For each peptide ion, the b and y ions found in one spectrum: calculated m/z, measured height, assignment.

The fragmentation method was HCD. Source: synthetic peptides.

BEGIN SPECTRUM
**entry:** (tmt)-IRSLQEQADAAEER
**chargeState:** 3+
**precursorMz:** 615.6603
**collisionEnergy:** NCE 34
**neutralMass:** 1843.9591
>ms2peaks
  (175.119,5498) <y1>
  (250.181,800) <b2^2+>
  (288.143,100) <y5^2+>
  (293.697,700) <b3^2+>
  (304.162,10000) <y2>
  (343.254,300) <b1>
  (350.239,600) <b4^2+>
  (414.269,1400) <b5^2+>
  (433.204,500) <y3>
  (478.790,3301) <b6^2+>
  (499.355,100) <b2>
  (504.241,1000) <y4>
  (542.819,3101) <b7^2+>
  (575.278,4800) <y5>
  (578.338,1400) <b8^2+>
  (635.851,9600) <b9^2+>
  (671.370,3301) <b10^2+>
  (690.305,1500) <y6>
  (699.471,200) <b4>
  (706.888,2500) <b11^2+>
  (751.863,100) <y13^2+>
  (761.342,1400) <y7>
  (771.410,3101) <b12^2+>
  (835.931,900) <b13^2+>
  (889.401,700) <y8>
  (956.573,200) <b6>
  (1018.444,400) <y9>
END SPECTRUM

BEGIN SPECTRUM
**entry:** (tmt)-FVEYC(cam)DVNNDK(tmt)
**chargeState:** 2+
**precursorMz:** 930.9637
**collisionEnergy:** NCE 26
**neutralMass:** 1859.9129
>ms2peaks
  (376.276,10000) <y1>
  (377.239,3601) <b1>
  (476.307,2700) <b2>
  (491.303,700) <y2>
  (605.346,5200) <y3>
  (719.389,2600) <y4>
  (768.413,2500) <b4>
  (818.457,4500) <y5>
  (928.444,1100) <b5>
  (933.484,1400) <y6>
  (1043.471,4399) <b6>
  (1093.515,2300) <y7>
  (1142.539,1600) <b7>
  (1256.578,3899) <y8>
  (1370.625,600) <b9>
  (1385.620,2800) <y9>
  (1484.689,2400) <y10>
  (1485.652,6001) <b10>
END SPECTRUM

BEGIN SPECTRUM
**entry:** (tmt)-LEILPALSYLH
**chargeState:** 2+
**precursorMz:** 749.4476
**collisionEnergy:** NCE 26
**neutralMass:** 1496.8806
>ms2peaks
  (156.077,10000) <y1>
  (269.161,3101) <y2>
  (343.254,600) <b1>
  (432.224,700) <y3>
  (519.256,1200) <y4>
  (585.381,800) <b3>
  (632.340,400) <y5>
  (698.465,2800) <b4>
  (800.430,800) <y7>
  (866.555,1300) <b6>
  (913.514,300) <y8>
  (979.639,1801) <b7>
  (1066.671,1400) <b8>
  (1155.641,400) <y10>
  (1229.734,1500) <b9>
  (1342.818,5601) <b10>
END SPECTRUM

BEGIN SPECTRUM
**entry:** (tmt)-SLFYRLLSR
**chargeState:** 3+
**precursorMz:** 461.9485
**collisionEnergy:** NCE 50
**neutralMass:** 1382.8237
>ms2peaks
  (175.119,5200) <y1>
  (262.151,1700) <y2>
  (317.202,10000) <b1>
  (375.235,1500) <y3>
  (404.245,100) <y6^2+>
  (430.286,6299) <b2>
  (448.763,700) <b5^2+>
  (488.319,2000) <y4>
  (505.305,100) <b6^2+>
  (577.355,2700) <b3>
  (740.418,500) <b4>
END SPECTRUM

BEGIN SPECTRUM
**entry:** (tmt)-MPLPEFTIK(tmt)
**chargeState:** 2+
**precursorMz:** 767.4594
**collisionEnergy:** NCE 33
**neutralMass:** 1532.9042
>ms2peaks
  (361.211,10000) <b1>
  (376.276,2900) <y1>
  (458.263,800) <b2>
  (482.289,2300) <y6^2+>
  (489.360,1000) <y2>
  (538.831,100) <y7^2+>
  (571.348,3401) <b3>
  (587.358,500) <y8^2+>
  (590.407,1200) <y3>
  (737.476,1500) <y4>
  (797.443,600) <b5>
  (866.518,300) <y5>
  (944.511,300) <b6>
  (963.571,4399) <y6>
  (1045.559,400) <b7>
  (1076.655,300) <y7>
  (1158.643,300) <b8>
  (1173.708,4199) <y8>
END SPECTRUM

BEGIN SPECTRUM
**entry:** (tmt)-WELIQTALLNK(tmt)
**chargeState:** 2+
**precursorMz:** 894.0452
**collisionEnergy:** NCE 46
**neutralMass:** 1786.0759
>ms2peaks
  (376.276,1801) <y1>
  (416.250,3501) <b1>
  (490.319,1899) <y2>
  (545.292,10000) <b2>
  (603.403,1100) <y3>
  (658.376,5000) <b3>
  (716.487,500) <y4>
  (771.460,2000) <b4>
  (787.524,400) <y5>
  (888.572,200) <y6>
  (899.519,1100) <b5>
  (1000.567,500) <b6>
  (1016.630,100) <y7>
  (1071.604,200) <b7>
END SPECTRUM

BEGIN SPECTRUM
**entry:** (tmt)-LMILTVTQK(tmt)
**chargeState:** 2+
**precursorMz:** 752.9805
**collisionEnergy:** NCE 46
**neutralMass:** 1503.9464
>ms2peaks
  (343.254,8999) <b1>
  (376.276,2500) <y1>
  (474.295,10000) <b2>
  (504.334,1300) <y2>
  (587.379,4500) <b3>
  (605.382,2000) <y3>
  (700.463,2200) <b4>
  (704.450,600) <y4>
  (801.511,1100) <b5>
  (805.498,600) <y5>
  (900.579,200) <b6>
  (918.582,400) <y6>
  (1031.666,100) <y7>
END SPECTRUM

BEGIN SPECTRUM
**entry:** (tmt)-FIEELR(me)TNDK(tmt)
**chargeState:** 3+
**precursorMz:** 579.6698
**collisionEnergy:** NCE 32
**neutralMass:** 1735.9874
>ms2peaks
  (353.700,200) <y4^2+>
  (376.276,1899) <y1>
  (377.239,600) <b1>
  (490.323,400) <b2>
  (491.303,400) <y2>
  (495.301,10000) <y6^2+>
  (516.308,400) <b6^2+>
  (559.822,1100) <y7^2+>
  (605.346,500) <y3>
  (619.365,800) <b3>
  (623.853,200) <b8^2+>
  (624.343,400) <y8^2+>
  (680.885,700) <y9^2+>
  (681.367,1700) <b9^2+>
  (706.393,600) <y4>
  (748.408,2200) <b4>
  (861.492,300) <b5>
END SPECTRUM